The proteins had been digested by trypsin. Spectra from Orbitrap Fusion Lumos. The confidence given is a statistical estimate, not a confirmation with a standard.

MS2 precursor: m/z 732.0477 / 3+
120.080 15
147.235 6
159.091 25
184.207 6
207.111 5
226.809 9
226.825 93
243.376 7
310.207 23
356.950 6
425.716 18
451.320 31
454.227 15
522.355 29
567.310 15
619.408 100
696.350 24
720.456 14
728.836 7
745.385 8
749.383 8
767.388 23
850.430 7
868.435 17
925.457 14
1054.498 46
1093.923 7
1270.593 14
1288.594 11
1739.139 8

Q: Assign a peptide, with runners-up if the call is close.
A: [TMTpro]-FDEATGEFSWTPAK[TMTpro]
Posterior probability: 0.99
Could also be: none in contention

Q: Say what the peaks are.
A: 120.080 imm(F); 159.091 imm(W); 310.207 y3²⁺; 451.320 y1; 522.355 y2; 567.310 b2; 619.408 y3; 696.350 b3; 720.456 y4; 749.383 b4-H2O; 767.388 b4; 850.430 b5-H2O; 868.435 b5; 925.457 b6; 1054.498 b7; 1270.593 b9-H2O; 1288.594 b9

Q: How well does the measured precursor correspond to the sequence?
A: A theoretical m/z of 732.0486 puts the error at -1.2 ppm.

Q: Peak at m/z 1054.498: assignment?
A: m/z 1054.498 is b7: the first 7 residues (FDEATGE), charge 1+.

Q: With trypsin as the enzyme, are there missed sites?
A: No site was missed.

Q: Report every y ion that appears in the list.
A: y1, y2, y3 and y4.